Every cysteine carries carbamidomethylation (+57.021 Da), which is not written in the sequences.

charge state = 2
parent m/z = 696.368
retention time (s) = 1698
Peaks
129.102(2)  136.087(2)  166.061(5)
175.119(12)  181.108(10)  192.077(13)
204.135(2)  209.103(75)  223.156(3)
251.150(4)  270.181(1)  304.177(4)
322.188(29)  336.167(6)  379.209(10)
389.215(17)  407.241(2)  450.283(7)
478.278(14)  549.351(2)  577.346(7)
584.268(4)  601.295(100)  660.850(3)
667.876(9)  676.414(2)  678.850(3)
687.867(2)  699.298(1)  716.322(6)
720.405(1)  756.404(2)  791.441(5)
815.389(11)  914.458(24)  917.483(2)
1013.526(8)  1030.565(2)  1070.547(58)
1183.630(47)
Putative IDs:
  AHLGVVVDPDVDR (prob. 99%)
Modified residues: none
Explained intensity: 90%
Backbone bonds with an ion: 10 of 12
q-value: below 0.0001
From protein: Phosphomannomutase (Fjoh_4504, A5FBA9)
Taxon: Flavobacterium johnsoniae
Neutral mass: 1390.721 Da
Peaks accounted for:
175.119	y1
181.108	a2
209.103	b2
223.156	HL-CO internal
251.150	HL internal
270.181	LGV internal
304.177	b3-H2O
322.188	b3
379.209	b4
389.215	y3
407.241	HLGV internal
450.283	a5
478.278	b5
549.351	a6
577.346	b6
584.268	y5-NH3
601.295	y5
660.850	y12^2
676.414	b7
699.298	y6-NH3
716.322	y6
791.441	b8
815.389	y7
914.458	y8
1013.526	y9
1070.547	y10
1183.630	y11

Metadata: The sample is from Flavobacterium johnsoniae UW101. The sample: strain: UW101; extract: SDS-PAGE gel bands, trypsin digest. Cleavage enzyme: trypsin. For these measurements the instrument was Orbitrap Fusion Lumos.